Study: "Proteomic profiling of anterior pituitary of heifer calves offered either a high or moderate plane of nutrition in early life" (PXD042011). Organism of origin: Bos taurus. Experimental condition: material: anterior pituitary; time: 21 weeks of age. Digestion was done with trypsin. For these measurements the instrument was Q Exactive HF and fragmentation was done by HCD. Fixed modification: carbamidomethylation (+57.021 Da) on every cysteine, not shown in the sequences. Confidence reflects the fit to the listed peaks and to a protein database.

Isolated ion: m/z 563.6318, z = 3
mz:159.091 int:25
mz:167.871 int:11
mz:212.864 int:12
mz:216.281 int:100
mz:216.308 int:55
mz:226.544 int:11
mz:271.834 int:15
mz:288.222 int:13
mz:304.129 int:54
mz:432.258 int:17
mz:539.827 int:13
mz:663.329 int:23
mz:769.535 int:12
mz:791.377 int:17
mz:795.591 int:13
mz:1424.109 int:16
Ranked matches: {"EALVSVWLQCAAVSR": "60%"}
Peaks accounted for: 159.091: imm. W; 432.258: y4; 663.329: y6; 791.377: y7